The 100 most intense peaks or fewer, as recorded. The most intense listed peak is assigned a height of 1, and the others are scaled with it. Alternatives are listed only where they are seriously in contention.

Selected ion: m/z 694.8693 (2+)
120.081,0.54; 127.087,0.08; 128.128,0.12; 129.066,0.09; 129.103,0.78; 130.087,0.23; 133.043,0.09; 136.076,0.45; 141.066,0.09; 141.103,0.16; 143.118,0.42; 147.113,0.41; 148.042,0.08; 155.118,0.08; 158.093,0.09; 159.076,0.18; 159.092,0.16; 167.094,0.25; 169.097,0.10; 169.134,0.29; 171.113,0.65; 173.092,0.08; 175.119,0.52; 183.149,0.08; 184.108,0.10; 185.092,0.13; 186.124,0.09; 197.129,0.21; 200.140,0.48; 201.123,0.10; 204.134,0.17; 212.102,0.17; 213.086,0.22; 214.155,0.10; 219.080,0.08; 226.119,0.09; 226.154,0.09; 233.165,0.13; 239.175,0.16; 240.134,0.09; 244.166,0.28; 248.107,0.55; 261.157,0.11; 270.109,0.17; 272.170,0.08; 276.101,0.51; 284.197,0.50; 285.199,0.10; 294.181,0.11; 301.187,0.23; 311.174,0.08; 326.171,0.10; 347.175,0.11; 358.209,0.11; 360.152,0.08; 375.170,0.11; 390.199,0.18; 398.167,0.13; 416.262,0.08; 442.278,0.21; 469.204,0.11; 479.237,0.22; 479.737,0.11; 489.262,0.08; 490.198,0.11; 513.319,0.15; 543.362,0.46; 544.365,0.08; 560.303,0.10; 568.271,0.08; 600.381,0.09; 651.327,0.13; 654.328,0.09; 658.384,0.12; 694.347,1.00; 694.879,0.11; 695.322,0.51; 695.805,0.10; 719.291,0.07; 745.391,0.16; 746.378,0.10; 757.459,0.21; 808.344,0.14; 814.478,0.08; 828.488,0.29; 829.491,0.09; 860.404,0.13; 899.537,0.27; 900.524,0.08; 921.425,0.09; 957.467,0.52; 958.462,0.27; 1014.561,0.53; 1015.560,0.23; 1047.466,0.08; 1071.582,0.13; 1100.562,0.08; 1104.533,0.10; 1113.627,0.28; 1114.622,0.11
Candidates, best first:
1) [Carbamidomethyl]-M[Oxidation]AVDAAVDGVVIR (prob. 0.35)
Fragment matches: y1-NH3 = 158.09 | y1 = 175.12 | b2-CH4SO = 212.10 | a2 = 248.11 | b2 = 276.10 | b3-CH4SO = 311.17 | a3 = 347.18 | b3 = 375.17 | b4 = 490.20 | y5 = 543.36 | y5 13C = 544.37 | b6-CH4SO = 568.27 | y6 = 658.38 | y7 = 757.46 | y8 = 828.49 | y8 13C = 829.49 | y9 = 899.54 | y10 = 1014.56 | y10 13C = 1015.56 | y11 = 1113.63 | y11 13C = 1114.62

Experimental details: Proteolysis: trypsin. Instrument = Q Exactive HF; fragmentation = HCD.